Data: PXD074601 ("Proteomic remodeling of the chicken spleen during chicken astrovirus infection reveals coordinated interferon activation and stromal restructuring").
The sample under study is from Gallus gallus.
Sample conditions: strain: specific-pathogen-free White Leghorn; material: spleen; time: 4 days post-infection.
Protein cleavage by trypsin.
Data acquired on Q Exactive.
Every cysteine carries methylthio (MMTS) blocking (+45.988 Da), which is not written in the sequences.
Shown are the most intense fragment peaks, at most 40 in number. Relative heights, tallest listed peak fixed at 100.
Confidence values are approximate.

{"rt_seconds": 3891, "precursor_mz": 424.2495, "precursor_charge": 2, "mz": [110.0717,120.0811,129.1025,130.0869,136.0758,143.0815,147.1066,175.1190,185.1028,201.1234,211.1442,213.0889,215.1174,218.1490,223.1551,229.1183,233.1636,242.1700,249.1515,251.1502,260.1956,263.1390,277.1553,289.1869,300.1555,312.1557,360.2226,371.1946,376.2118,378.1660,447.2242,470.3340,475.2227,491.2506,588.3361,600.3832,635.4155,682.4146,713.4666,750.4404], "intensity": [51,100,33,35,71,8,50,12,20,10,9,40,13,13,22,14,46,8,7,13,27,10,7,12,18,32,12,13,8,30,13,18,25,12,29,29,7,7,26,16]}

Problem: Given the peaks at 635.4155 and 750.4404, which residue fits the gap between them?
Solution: The residue matching the gap of 115.0249 is aspartate (D), residue mass 115.0269.

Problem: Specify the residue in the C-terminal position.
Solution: Lysine, i.e. K.

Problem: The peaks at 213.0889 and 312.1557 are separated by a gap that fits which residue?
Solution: Measured gap 99.0668 versus residue mass 99.0684: a match to valine (V).

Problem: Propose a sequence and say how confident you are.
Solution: PDVYIIK (98%)

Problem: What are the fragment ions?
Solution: {"Imm-Y": 136.0758, "b2": 213.0889, "y1-NH3": 130.0869, "y1-H2O": 129.1025, "b3": 312.1557, "int. DVY": 378.1660, "y2": 260.1956, "b4": 475.2227, "y6": 750.4404, "a4": 447.2242, "int. DVYI": 491.2506, "y5": 635.4155}

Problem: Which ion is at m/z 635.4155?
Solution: The peak at m/z 635.4155 is y5: the last 5 residues (VYIIK), charge 1+.

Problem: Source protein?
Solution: Fatty acid binding protein 5 (FABP5, A0A1D5PPQ2), residues 197 to 203.

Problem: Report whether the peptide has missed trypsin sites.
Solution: There are none.

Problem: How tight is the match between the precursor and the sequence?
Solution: Calculated m/z 424.2498 implies an error of -0.8 ppm.